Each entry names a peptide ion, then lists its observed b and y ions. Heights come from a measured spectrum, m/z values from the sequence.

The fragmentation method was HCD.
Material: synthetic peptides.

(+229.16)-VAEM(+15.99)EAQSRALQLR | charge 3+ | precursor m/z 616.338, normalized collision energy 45
175.119:999 y1
288.203:140 y2
329.239:509 b1
378.746:80 y6++
400.276:559 b2
416.262:150 y3
422.262:50 y7++
486.291:40 y8++
521.809:280 y9++
529.318:849 b3
586.331:120 y10++
600.383:390 y5
676.354:60 b4
843.516:20 y7
876.433:10 b6

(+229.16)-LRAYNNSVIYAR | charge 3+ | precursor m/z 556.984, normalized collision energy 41
175.119:999 y1
246.156:70 y2
250.181:93 b2++
285.700:23 b3++
343.254:23 b1
409.219:139 y3
424.253:70 b5++
481.274:163 b6++
522.303:302 y4
524.790:372 b7++
574.325:302 b8++
621.372:93 y5
630.867:93 b9++
708.404:93 y6
712.398:23 b10++
822.447:70 y7
936.490:46 y8
1048.574:23 b7
1099.553:23 y9

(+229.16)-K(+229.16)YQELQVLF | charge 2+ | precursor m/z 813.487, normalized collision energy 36
166.086:10 y1
279.170:20 y2
504.300:290 b4++
560.842:310 b5++
587.428:30 b1
624.871:999 b6++
674.405:210 b7++
730.948:30 b8++
750.491:10 b2
878.550:20 b3
1007.593:70 b4
1120.677:60 b5
1248.735:60 b6

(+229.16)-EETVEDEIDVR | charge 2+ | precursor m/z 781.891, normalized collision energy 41
175.119:390 y1
274.187:999 y2
359.213:150 b1
389.214:20 y3
488.255:150 b2
502.298:20 y4
589.303:170 b3
631.341:80 y5
688.371:80 b4
746.368:20 y6
817.414:60 b5
875.411:10 y7
932.441:170 b6
1061.484:60 b7
1075.527:10 y9
1289.595:20 b9

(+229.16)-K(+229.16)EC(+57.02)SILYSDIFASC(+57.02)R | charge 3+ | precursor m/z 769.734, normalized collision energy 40
175.119:549 y1
294.218:70 b1++
335.150:70 y2
358.739:220 b2++
422.182:130 y3
438.754:360 b3++
482.270:999 b4++
493.219:180 y4
538.812:639 b5++
595.354:430 b6++
640.287:300 y5
676.886:90 b7++
716.471:80 b2
720.402:70 b8++
753.371:599 y6
777.916:360 b9++
868.398:120 y7
876.501:50 b3
955.430:320 y8
963.533:150 b4
1118.494:260 y9
1189.702:40 b6
1231.578:150 y10
1431.694:30 y12

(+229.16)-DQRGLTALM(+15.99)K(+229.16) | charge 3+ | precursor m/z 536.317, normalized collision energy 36
262.159:20 y2++
315.182:190 b3++
318.701:60 y3++
343.693:60 b4++
345.197:999 b1
376.276:280 y1
400.235:50 b5++
450.759:120 b6++
473.256:40 b2
486.277:190 b7++
523.311:110 y2
542.819:140 b8++
616.337:20 b9++
629.357:20 b3
631.876:160 y9++
636.395:50 y3
707.432:40 y4
808.480:20 y5
900.510:10 b6
971.547:30 b7
1084.631:20 b8

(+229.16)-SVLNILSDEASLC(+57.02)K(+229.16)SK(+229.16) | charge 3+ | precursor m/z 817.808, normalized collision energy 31
416.271:500 b2
626.378:500 y7++
643.398:500 b4
690.900:999 y8++
756.482:999 b5
848.471:500 y11++
1071.625:500 b8

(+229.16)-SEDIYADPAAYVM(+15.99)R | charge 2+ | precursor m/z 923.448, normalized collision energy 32
175.119:102 y1
317.202:64 b1
446.245:90 b2
561.272:577 b3
674.356:179 b4
823.413:307 y7
837.419:141 b5
908.456:115 b6
1023.483:999 b7
1172.541:13 y10
1191.573:26 b9
1262.610:64 b10
1285.625:26 y11
1425.674:26 b11
1524.742:13 b12

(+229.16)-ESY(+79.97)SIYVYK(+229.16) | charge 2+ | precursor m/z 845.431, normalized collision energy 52
359.213:999 b1
376.276:330 y1
446.245:639 b2
539.339:220 y2
638.407:50 y3
666.328:30 y8++
689.274:180 b3
776.307:360 b4
889.391:60 b5

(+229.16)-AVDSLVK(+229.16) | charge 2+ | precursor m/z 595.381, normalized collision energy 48
301.207:799 b1
376.276:659 y1
400.276:230 b2
475.344:280 y2
515.303:999 b3
588.428:90 y3
602.335:599 b4
675.460:240 y4
715.419:310 b5
790.487:100 y5
814.487:90 b6
889.556:60 y6

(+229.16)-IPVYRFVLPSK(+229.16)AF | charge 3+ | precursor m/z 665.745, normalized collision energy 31
343.254:669 b1
389.737:80 y5++
429.774:170 b5++
446.279:30 y6++
503.308:30 b6++
539.375:30 b3
552.842:60 b7++
594.381:20 y3
609.384:120 b8++
647.398:20 y9++
681.413:30 y4
702.439:20 b4
778.466:260 y5
826.990:999 y12++
891.550:60 y6
990.619:20 y7
1137.687:40 y8
1217.761:20 b8

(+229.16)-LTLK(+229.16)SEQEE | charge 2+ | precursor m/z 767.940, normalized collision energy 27
343.254:230 b1
405.162:30 y3
444.302:90 b2
457.826:210 b4++
501.342:70 b5++
557.386:80 b3
565.863:450 b6++
621.236:20 y5
629.892:440 b7++
694.414:999 b8++
914.644:50 b4
978.494:120 y6
1001.676:30 b5
1091.578:110 y7
1130.719:50 b6
1192.626:290 y8

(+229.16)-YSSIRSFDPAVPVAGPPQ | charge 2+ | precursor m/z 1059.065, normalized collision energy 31
147.076:20 y1
244.129:290 y2
341.182:999 y3
393.234:30 b1
398.203:260 y4
469.241:90 y5
480.266:10 b2
567.298:10 b3
665.362:450 y7
677.354:60 b10++
680.382:10 b4
726.888:230 b11++
764.430:20 y8
775.414:80 b12++
775.920:40 y15++
824.948:140 b13++
836.483:20 b5
860.467:130 b14++
888.978:270 b15++
932.520:100 y10
937.504:60 b16++
1070.583:10 b7
1185.610:639 b8
1353.700:30 b10
1452.768:200 b11
1648.890:20 b13
1719.927:40 b14
1776.948:60 b15